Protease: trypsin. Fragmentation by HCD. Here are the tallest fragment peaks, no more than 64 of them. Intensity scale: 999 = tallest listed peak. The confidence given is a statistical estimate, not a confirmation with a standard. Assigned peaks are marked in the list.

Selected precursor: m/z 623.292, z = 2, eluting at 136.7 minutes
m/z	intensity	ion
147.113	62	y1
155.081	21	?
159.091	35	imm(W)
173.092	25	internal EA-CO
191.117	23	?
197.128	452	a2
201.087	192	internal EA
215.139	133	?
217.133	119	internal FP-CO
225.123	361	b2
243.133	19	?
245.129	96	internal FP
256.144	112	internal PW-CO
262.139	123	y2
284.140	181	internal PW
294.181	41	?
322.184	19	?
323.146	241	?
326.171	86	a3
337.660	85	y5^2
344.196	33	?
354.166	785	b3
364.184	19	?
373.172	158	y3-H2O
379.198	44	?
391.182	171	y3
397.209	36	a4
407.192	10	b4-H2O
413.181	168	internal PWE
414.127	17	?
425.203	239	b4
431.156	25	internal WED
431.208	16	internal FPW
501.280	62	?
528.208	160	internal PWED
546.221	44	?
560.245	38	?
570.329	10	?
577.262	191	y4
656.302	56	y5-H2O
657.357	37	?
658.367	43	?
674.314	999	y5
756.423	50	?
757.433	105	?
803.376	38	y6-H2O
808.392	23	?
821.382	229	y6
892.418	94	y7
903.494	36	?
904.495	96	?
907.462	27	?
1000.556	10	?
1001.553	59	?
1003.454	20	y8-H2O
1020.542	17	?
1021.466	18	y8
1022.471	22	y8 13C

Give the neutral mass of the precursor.
Taking the proton mass 1.00728 off the m/z and then multiplying by 2 gives 1244.569 Da.

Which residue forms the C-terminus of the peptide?
K (lysine).

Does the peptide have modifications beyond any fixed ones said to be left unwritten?
Yes. Modification list: cyclisation to pyroglutamate on the N-terminus.

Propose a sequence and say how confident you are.
(-17.03)-QIEAFPWEDK
Match confidence: 99%
Looks chimeric with: ELPFVSYLFK/2 at m/z 621.84, with b2 243.133, y2 294.181, y4 570.329, y5 657.357, y6 756.423, y7 903.494